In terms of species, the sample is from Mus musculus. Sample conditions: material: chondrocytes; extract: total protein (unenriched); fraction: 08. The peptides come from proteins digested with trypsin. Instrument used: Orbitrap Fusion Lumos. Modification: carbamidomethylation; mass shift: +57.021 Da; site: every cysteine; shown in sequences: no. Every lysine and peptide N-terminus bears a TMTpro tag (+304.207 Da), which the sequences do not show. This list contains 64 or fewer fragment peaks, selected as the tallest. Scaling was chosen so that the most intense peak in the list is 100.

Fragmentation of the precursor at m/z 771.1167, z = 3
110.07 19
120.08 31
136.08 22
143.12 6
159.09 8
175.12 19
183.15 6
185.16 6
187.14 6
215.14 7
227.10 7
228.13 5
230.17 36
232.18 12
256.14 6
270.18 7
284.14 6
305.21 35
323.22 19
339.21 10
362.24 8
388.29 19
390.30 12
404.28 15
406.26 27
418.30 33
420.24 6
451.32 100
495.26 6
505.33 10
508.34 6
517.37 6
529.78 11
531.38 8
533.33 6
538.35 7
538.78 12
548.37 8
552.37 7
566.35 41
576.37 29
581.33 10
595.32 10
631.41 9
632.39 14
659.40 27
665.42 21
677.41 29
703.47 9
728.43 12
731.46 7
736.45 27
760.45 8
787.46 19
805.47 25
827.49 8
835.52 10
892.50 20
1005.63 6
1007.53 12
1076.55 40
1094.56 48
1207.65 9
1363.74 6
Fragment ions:
451.32: y1
566.35: y2
665.42: y3
736.45: y4
835.52: y5
1005.63: y7
418.30: b1
505.33: b2
576.37: b3
677.41: b4
805.47: b5
892.50: b6
1007.53: b7
1094.56: b8
1207.65: b9
1363.74: b11
659.40: b4-H2O
787.46: b5-H2O
1076.55: b8-H2O
390.30: a1
548.37: a3
270.18: internal LVG
305.21: cleaved tag
Ranked matches:
#1 ISATQSDSLVGIVAVDK - high, 99%
PTMs: only the fixed ones | Chemical formula: C89[13C]14H177N21[15N]4O33 | Calculated mass: 2310.3292 Da | Mass error: -0.4 ppm | Share of listed intensity explained: 56% | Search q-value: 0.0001 | From protein: CD109 antigen (Cd109, Q8R422) | Protein positions: 580-596 | Species: Mus musculus